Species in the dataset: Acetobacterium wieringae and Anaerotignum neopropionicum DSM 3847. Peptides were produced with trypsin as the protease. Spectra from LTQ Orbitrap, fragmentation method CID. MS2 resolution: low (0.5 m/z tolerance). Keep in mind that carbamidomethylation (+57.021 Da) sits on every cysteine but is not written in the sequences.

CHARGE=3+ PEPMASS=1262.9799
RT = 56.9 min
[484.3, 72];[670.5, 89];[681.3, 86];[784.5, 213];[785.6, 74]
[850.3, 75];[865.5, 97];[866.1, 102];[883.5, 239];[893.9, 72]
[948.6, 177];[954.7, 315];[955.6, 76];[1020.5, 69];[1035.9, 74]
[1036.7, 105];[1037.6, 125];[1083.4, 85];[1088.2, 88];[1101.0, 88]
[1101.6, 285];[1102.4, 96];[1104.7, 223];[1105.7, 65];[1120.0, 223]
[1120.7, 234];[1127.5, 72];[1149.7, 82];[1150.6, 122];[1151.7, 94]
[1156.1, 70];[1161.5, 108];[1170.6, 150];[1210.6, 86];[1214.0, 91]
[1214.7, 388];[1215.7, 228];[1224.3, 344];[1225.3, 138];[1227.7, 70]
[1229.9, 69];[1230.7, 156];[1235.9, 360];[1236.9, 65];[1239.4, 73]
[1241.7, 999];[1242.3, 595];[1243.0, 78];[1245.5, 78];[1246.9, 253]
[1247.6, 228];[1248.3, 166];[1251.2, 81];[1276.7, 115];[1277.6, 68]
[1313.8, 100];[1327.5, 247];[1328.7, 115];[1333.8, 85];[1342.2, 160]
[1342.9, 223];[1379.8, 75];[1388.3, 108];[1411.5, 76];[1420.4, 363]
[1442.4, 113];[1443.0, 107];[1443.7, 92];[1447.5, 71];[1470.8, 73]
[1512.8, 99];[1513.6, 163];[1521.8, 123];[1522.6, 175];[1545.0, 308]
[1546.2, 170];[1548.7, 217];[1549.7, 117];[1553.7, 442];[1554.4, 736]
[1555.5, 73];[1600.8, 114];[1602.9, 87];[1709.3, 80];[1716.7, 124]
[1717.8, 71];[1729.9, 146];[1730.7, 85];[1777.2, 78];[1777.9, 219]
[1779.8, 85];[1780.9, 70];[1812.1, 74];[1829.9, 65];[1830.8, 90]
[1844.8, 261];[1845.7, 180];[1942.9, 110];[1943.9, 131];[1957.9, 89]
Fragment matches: 484.3 = y4 | 670.5 = y6 +SV | 784.5 = y7 +N | 883.5 = y8 +V | 954.7 = y9 +A | 1101.6 = y10 +M(ox) | 1214.7 = y11 +L | 1327.5 = y12 +I | 1513.6 = y14 +AD | 1600.8 = y15 +S | 1729.9 = y16 +E | 1844.8 = y17 +D | 1957.9 = y18 +I | 1120.0 = y21++ +PAL | 1170.6 = y22++ +T | 1227.7 = y23++ +N | 1313.8 = y25++ +N(deam)G | 1342.2 = y26++ +G | 1420.4 = y28++ +GV | 1553.7 = y31++ +PAV | 1156.1 = y35+++ | 1210.6 = y36+++ +Y | 681.3 = b7 | 948.6 = b10 +PAV | 1104.7 = b12 +GV | 1161.5 = b13 +G | 1276.7 = b14 +N(deam) | 1447.5 = b16 +GN | 1548.7 = b17 +T | 1716.7 = b19 +PA | 1829.9 = b20 +L | 1942.9 = b21 +I | 1230.7 = b26++ | 1602.9 = b33++ | 1777.2 = b36++ +VIH | 1545.0 = y31-H2O++ | 1020.5 = b22-H2O++ | 1443.7 = b30-H2O++ | 865.5 = y8-H2O or y16++ | 785.6 = y7 iso1 | 955.6 = y9 iso1 | 1105.7 = b12 iso1 | 1215.7 = y11 iso1 | 1277.6 = b14 iso1 | 1328.7 = y12 iso1 | 1549.7 = b17 iso1 | 1717.8 = b19 iso1 | 1730.7 = y16 iso1 | 1830.8 = b20 iso1 | 1845.7 = y17 iso1 | 1943.9 = b21 iso1
Top hit: SAYSSGKPAVGVGN(deam)GNTPALIDESADILM(ox)AVNSVIHSK
Confidence: 0.80
Lower-ranked matches: SAYSSGKPAVGVGNGN(deam)TPALIDESADILM(ox)AVNSVIHSK - 0.05
Same sequence; the site is what is uncertain.
Source protein: Aldehyde-alcohol dehydrogenase (adhE, A0A136WFY6)
Protein positions: 215-252
Taxon: Anaerotignum neopropionicum